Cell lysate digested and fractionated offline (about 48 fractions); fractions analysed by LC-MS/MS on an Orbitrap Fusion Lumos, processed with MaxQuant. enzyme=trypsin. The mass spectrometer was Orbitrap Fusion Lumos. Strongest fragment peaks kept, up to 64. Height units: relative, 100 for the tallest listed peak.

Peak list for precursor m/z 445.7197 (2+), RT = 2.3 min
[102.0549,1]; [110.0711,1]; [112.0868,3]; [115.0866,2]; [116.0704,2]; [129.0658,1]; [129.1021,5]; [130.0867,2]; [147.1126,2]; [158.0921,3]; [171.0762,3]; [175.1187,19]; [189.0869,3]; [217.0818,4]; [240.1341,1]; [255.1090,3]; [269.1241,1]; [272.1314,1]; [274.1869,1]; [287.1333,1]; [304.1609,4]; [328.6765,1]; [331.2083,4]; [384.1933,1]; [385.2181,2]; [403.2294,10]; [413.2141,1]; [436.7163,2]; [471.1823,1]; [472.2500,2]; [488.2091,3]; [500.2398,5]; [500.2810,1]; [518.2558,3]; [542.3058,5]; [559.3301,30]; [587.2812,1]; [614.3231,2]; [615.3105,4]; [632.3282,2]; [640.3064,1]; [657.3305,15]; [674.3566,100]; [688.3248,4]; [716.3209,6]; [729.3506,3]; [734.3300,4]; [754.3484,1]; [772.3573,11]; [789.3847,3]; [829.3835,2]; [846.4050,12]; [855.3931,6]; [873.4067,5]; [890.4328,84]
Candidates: {"TDDRVER": "almost certain, 99%"}
Modified residues: none; Share of listed intensity explained: 79%; Bond coverage: 6 of 6; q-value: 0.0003; Neutral mass: 889.425 Da; Order not fixed by the main ion series: none
Assignments: 102.0549 Imm-E; 112.0868 Imm-R-NH3; 158.0921 y1-NH3; 175.1187 y1; 189.0869 a2; 217.0818 b2; 287.1333 y2-NH3; 304.1609 y2; 328.6765 y5-H2O^2; 385.2181 y3-H2O; 403.2294 y3; 436.7163 precursor-H2O^2; 471.1823 b4-NH3; 488.2091 b4; 542.3058 y4-NH3; 559.3301 y4; 587.2812 b5; 657.3305 y5-NH3; 674.3566 y5; 688.3248 a6; 716.3209 b6; 772.3573 y6-NH3; 789.3847 y6; 890.4328 precursor